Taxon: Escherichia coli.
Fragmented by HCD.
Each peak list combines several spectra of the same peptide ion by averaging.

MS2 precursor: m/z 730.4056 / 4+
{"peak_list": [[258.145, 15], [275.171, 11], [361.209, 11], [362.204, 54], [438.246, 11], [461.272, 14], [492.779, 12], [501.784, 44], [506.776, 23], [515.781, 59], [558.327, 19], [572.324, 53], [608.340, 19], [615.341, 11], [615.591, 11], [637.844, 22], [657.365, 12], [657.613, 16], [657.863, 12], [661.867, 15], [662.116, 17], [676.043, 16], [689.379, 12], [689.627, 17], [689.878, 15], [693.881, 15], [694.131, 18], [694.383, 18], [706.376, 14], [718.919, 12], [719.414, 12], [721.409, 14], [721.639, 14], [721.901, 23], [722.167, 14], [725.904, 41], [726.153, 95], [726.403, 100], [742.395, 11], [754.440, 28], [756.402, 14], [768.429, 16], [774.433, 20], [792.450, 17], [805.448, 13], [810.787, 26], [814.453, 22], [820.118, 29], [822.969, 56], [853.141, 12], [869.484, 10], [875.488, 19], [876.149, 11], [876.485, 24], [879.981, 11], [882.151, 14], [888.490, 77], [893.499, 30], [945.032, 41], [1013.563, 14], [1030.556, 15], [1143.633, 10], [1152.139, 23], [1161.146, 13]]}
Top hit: IRLNHSATHLMHAALRQVLGTHVSQK
Match probability: 0.99
Mods: none
Cleavages seen: 15 of 25
From protein: Alanine--tRNA ligase (alaS, P00957)
Protein positions: 560-585
Residues whose order the peaks leave open: I1-S6, A14-R16, Q17-V18, G20-T21, Q25-K26
Ions assigned:
258.15 → y2-NH3
275.17 → y2
361.21 → b6(2+)
362.20 → y3
438.25 → b8-H2O(2+)
461.27 → y4
506.78 → b9-H2O(2+)
515.78 → b9(2+)
572.32 → b10(2+)
608.34 → b16(3+)
637.84 → b11(2+)
676.04 → y18(3+)
706.38 → b12(2+)
718.92 → y13(2+)
719.41 → y13(2+) M+1
721.41 → b6
725.90 → prec-H2O(4+)
726.15 → prec-NH3(4+)
726.40 → prec-NH3(4+) M+1
754.44 → y14(2+)
756.40 → y7
774.43 → b21(3+)
792.45 → b7
814.45 → y15-NH3(2+)
820.12 → b22(3+)
822.97 → y15(2+)
853.14 → b23(3+)
869.48 → y8
875.49 → b8-H2O
879.98 → y16-NH3(2+)
882.15 → b24(3+)
888.49 → y16(2+)
893.50 → b8
945.03 → y17(2+)
1013.56 → y18(2+)
1030.56 → b9
1143.63 → b10
1152.14 → b21-H2O(2+)
1161.15 → b21(2+)